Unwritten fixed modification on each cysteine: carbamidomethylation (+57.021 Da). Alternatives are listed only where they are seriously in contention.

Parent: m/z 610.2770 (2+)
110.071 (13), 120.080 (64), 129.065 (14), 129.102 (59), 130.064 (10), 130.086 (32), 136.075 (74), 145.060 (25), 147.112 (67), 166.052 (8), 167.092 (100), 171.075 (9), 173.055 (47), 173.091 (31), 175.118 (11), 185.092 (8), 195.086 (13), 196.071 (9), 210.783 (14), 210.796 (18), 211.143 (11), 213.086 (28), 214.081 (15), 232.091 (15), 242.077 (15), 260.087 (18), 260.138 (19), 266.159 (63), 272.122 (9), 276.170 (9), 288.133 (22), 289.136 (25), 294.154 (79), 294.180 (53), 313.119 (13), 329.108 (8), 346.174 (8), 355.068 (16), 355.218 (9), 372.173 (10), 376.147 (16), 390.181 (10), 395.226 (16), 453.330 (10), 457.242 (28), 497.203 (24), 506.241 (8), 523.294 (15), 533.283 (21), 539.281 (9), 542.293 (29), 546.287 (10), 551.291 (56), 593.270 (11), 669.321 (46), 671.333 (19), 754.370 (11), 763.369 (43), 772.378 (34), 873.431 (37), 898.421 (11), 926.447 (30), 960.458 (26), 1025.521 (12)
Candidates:
1. DGSSTTEFTFK (99%)
Molecular formula: C53H78N12O21 | Precursor error: -0.8 ppm | Matched intensity: 36% | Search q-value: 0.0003 | Source protein: Protocadherin-like protein (LOC116305383, A0A6P8IZC5) | Residues: 1173-1183 | Measured neutral mass: 1218.539 Da | Residues whose order the peaks leave open: D1-G2
Identified fragments: y1 at 147.112, imm. F at 120.080, y1-H2O at 129.102, y2 at 294.180, b2 at 173.055, y7 at 873.431, y6 at 772.378, y1-NH3 at 130.086, y4 at 542.293, y8 at 960.458, a2 at 145.060, y5 at 671.333, b3 at 260.087, y3 at 395.226, b3-H2O at 242.077, a3 at 232.091, y6-H2O at 754.370, y2-H2O at 276.170, b4-H2O at 329.108

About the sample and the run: Sampled organism(s): Actinia fragacea. Proteome survey of the sea anemone Actinia fragacea, comparing the venomous nematocyst extract with four tissues (acrorhagi, tentacles, mesenteric filaments, column) and mucus secretion. Nematocysts were isolated from pooled tentacles of specimen batches, and tissues and mucus were dissected from three specimens, to catalogue toxins, antimicrobial peptides and other bioactive proteins. The protein sample was treated with trypsin for digestion. The spectra were recorded on Q Exactive HF.